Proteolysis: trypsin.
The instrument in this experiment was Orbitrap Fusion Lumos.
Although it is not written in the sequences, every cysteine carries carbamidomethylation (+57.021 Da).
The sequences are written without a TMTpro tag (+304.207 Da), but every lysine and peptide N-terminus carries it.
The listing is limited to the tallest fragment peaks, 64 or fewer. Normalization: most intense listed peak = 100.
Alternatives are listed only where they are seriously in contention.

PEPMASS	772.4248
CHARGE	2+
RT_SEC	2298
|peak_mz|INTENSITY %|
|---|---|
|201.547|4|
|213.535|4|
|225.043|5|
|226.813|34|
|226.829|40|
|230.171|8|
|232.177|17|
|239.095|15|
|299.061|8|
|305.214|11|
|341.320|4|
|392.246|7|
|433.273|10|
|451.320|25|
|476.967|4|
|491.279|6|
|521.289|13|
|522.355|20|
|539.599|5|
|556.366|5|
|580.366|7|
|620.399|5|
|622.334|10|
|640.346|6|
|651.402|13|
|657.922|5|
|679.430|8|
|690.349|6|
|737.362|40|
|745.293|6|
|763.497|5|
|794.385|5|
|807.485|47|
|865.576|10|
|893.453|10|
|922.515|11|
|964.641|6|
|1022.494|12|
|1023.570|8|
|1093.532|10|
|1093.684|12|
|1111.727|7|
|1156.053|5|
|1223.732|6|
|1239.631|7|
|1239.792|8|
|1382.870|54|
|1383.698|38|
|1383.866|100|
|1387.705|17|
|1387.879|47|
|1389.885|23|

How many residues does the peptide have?
It contains 9 residues.

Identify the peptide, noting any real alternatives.
SETDGVEAK (high, 99%)

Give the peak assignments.
m/z 305.214: tag ion
m/z 392.246: b1
m/z 451.320: y1
m/z 521.289: b2
m/z 522.355: y2
m/z 622.334: b3
m/z 651.402: y3
m/z 737.362: b4
m/z 794.385: b5
m/z 807.485: y5
m/z 893.453: b6
m/z 922.515: y6
m/z 1022.494: b7
m/z 1023.570: y7
m/z 1093.532: b8

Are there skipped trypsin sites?
No site was missed.

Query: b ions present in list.
b1, b2, b3, b4, b5, b6, b7 and b8.

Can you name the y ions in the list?
y1, y2, y3, y5, y6 and y7.

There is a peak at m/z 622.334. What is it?
m/z 622.334: b3, the first 3 residues (SET), charge 1+.